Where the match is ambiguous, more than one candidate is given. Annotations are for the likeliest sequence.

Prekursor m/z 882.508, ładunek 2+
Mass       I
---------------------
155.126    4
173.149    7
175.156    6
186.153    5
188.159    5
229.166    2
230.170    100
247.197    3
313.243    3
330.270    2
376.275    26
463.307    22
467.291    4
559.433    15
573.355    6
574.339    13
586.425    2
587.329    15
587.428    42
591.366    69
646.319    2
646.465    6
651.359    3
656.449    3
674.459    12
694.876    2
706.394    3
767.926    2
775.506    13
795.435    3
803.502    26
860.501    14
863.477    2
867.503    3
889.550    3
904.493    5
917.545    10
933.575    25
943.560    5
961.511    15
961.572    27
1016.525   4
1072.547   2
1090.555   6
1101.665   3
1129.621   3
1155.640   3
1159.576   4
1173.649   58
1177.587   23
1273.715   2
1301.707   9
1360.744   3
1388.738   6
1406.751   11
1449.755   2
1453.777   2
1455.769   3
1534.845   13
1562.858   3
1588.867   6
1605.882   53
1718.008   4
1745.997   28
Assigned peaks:
- 376.275: y1
- 463.307: y2
- 591.366: y3
- 706.394: y4
- 1177.587: y8
- 587.428: b1
- 961.572: b4
- 1173.649: b6
- 587.329: b6(2+)
- 1301.707: b7
- 651.359: b7(2+)
- 1388.738: b8
- 694.876: b8(2+)
- 573.355: y3-H2O
- 574.339: y3-NH3
- 1159.576: y8-H2O
- 943.560: b4-H2O
- 1155.640: b6-H2O
- 559.433: a1
- 933.575: a4
- 1273.715: a7
- 1360.744: a8
- 230.170: whole tag
Candidates, best first:
* [+229.1629]-K[+229.1629]GWMPDQSK[+229.1629] [leaning]
Neutral mass: 1763.001 Da

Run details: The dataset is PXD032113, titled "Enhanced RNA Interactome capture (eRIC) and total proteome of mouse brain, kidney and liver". Organism(s): Mus musculus. Conditions of this sample: strain: C57BL/6J; genotype: wild type. Proteins were digested with trypsin. Tandem mass spectra were obtained on Orbitrap Fusion Lumos.